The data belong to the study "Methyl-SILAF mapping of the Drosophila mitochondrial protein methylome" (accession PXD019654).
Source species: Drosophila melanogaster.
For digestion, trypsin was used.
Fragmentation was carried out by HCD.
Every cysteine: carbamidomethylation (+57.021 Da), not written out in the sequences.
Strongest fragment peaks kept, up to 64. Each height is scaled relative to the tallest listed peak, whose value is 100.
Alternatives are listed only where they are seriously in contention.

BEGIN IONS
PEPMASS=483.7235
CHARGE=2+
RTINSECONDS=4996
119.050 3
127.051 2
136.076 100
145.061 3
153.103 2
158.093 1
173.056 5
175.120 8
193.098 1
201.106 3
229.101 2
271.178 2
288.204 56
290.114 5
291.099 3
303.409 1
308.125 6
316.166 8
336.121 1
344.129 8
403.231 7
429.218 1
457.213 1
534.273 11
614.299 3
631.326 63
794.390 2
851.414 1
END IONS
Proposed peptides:
* N[Deamidated]GYPMDIR, probability 99%
Theoretical neutral mass: 965.4277 Da
Matched intensity: 94%
Backbone bonds with an ion: 7 of 7
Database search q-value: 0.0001
Species: Drosophila melanogaster
Observed mass: 965.432 Da
Order not fixed by the main ion series: none
Matched peaks:
mz,ion
175.12,y(1)+
288.20,y(2)+
403.23,y(3)+
534.27,y(4)+
631.33,y(5)+
316.17,y(5)++
794.39,y(6)+
851.41,y(7)+
173.06,b(2)+
336.12,b(3)+
158.09,y(1)-NH3+
271.18,y(2)-NH3+
614.30,y(5)-NH3+
145.06,a(2)+
308.13,a(3)+
201.11,internal-PM-CO
229.10,internal-PM
344.13,internal-PMD
457.21,internal-PMDI
136.08,immonium Y